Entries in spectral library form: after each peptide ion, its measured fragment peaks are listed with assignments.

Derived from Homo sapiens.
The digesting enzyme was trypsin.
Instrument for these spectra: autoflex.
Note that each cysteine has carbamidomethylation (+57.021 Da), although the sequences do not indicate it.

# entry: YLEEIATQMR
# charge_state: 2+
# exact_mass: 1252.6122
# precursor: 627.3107
#MZ	I(rel)	label
977.468	100	y8
606.300	75	y5
848.427	61	y7
719.384	48	y6
828.419	39
535.235	32	b4
535.262	30	y4
249.158	20	a2
536.255	18
406.195	18	b3
1090.551	17	y9
434.217	14	y3
277.153	12	b2
608.295	12
960.457	9
372.173	7	int(LEE)
250.166	7
537.252	7
620.329	6	a5
959.468	6	y8-H2O
1092.549	6
259.087	6
618.296	6	p-H2O++
306.157	6	y2
603.306	5
471.226	4
831.405	4	y7-NH3
414.714	4
518.236	4	y4-NH3
987.445	4
648.317	4	b5
529.219	4
489.236	4	y8++
719.361	4	b6
630.312	3	b5-H2O
588.300	3
519.278	3
312.151	3
425.202	3
526.255	3
485.256	3	int(LEEI)
373.182	3
495.755	3
397.243	3
526.240	3
550.774	3
1025.501	3
546.761	2
594.273	2
495.249	2
388.182	2	b3-H2O
564.270	2
631.303	2
535.212	2
1100.540	2
578.298	2
1072.531	2	y9-H2O
607.275	2
306.166	2
606.280	2
731.366	2
575.279	2
977.507	2
354.156	2
882.407	2
241.077	2
388.193	2
435.194	2
448.217	2
507.241	2	a4
604.260	2
471.718	2
1091.527	2
506.282	2
589.816	2
569.262	2
297.162	2
714.339	2
529.255	2
610.781	2
581.325	2
616.291	2
666.293	2
589.283	2
690.267	2
355.169	2
564.229	2
748.354	2
284.127	2
457.197	2
563.274	2
702.432	2
707.315	2
471.762	2
602.392	2
817.339	2
507.209	2
958.402	2
306.183	2
517.249	2	y4-H2O
P(correct): 0.99

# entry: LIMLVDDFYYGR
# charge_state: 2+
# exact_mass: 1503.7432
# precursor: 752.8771
#MZ	I(rel)	label
1034.456	100	y8
935.387	81	y7
358.211	56	b3
1148.536	41
820.355	35	y6
1030.510	35
962.504	35
961.488	29
1278.583	27	y10
477.229	27
227.172	26	b2
659.352	26
595.817	19
884.383	19
1159.550	18
1147.532	18	y9
444.247	16
705.330	16	y5
396.208	16
1160.538	15
1280.582	15
1009.546	14
407.232	13
702.837	12
635.826	12
917.510	12
558.264	12	y4
1110.574	12	b9
517.228	11
325.191	11
348.187	11
743.864	11	p-H2O++
639.061	11
668.339	11
639.296	11
640.793	10
1161.569	10
686.260	10
395.208	10	y3
811.343	10
1038.160	10
1092.575	10
654.245	10
575.252	10
472.300	10
554.773	10
289.204	9
746.392	9
820.385	9
623.353	9
861.414	9
920.440	9
1067.610	9
647.327	9
387.205	9
840.417	9
326.247	9
745.405	9
959.476	9
1059.553	9
1147.555	8
637.821	8
718.119	8
863.965	8
1109.510	8
443.308	8
498.312	8
695.283	8
905.487	8
906.432	8
1030.531	8
725.464	8
357.218	8
389.222	8
698.386	8
300.194	8
425.233	8
715.310	8
1291.668	8
403.202	8
643.331	8
833.516	8
1061.567	8
328.185	8	int(LVD)
627.318	8
735.373	8
454.250	8
393.172	7
705.357	7
339.159	7
582.338	7
1076.578	7
1149.176	7
1194.621	7
913.441	7
1260.559	7	y10-H2O
207.105	7
609.320	7
701.320	7
798.265	7
P(correct): 0.99

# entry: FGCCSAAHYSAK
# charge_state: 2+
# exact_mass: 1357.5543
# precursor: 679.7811
#MZ	I(rel)	label
577.737	100	y10++
606.751	98
676.342	76	y6
468.247	74	y4
676.323	57
834.419	55
606.253	52	y11++
365.127	52	b3
1211.508	51
560.212	51
994.442	51	y9
372.167	47	int(AHY)
765.521	47
578.730	42
816.402	42	y8-H2O
305.178	41	y3
391.070	40
409.170	38
747.386	37	y7
834.405	37	y8
461.121	35
635.273	35
497.158	30
605.294	30
736.263	30	b7-H2O
607.195	28
382.152	28
571.210	27	b10++
741.340	26
641.835	26
995.427	25
498.721	25
892.323	25
469.185	24
593.254	24
406.154	23
1182.476	22
319.103	22
337.131	22	a3
655.218	22
445.147	21
671.773	21
684.253	21
634.788	20
960.469	20
429.123	20
749.369	20
820.278	20
977.421	20	y9-NH3
1154.482	19	y10
690.275	19
997.369	19
1144.437	18
1156.461	18
1154.461	18
744.247	18
442.192	17
663.234	17
977.332	17
1211.470	17
996.453	17
1184.419	17
837.415	16
976.435	16	y9-H2O
1028.474	16
865.328	16
894.209	16
895.408	16
976.415	16
218.146	16	y2
1022.472	16
1042.057	15
836.137	14
565.309	13
1211.486	13	y11
557.180	12
729.357	12	y7-H2O
434.158	12
1212.447	12	b11
864.340	11
937.336	10
366.120	10
1120.488	10
684.212	9
605.602	9
908.309	8
873.311	7	b8-H2O
367.295	6
1034.468	6
573.558	5
607.055	5
676.373	3
120.825	3
382.327	3
605.307	3	y5
140.657	2
152.729	2
197.072	2
203.556	2
250.093	2
P(correct): 0.99

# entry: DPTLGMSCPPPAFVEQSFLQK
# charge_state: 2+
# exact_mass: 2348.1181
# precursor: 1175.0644
#MZ	I(rel)	label
862.344	100	b8
844.337	53	b8-H2O
1487.780	36	y13
1122.564	32
961.947	25	y17++
845.330	23
615.276	22	b6
702.316	21	b7
1018.992	20
1166.054	18	p-H2O++
962.475	18
320.195	18
1167.081	16
959.402	16	b9
1177.049	15
974.276	14
641.364	13
713.289	13
1161.252	13
587.283	13	a6
879.449	13	y7
297.127	12
940.353	12
505.228	12
959.376	12
1150.819	12
744.884	11
1164.183	11
427.158	11
1129.712	11
1069.028	11	y19++
819.330	11
539.280	11
487.252	10
865.477	10
898.446	10
381.205	10
484.234	10	b5
747.276	10
266.151	10	int(PPA)
626.315	10
1039.462	10
409.200	9
916.949	9
1038.465	9
1178.774	9
860.430	9
869.008	9
634.232	9
367.195	9
879.106	9
296.119	8	b3-H2O
389.163	8
770.334	8
849.474	8
914.427	8
720.331	8
374.209	8
719.320	8
1122.052	8
535.319	8	y4
622.361	8	y5
388.258	8	y3
732.475	8
800.870	8
979.503	8
1165.390	8
527.286	8
744.901	8
824.418	8	y14++
1169.950	7
559.245	7
827.338	7
600.318	7
701.341	7
978.556	7
436.136	7	int(GMSC)
742.286	7
1166.602	7
817.357	7
268.160	7
1123.040	7
1370.609	7
845.401	7
1106.621	7
1178.378	7
441.194	7
1035.513	7
1092.512	7
715.398	7
786.328	7
824.368	7
571.251	7
1173.406	7
485.259	6
956.503	6
702.335	6
656.276	6
1171.672	6
684.303	6	b7-H2O
P(correct): 0.99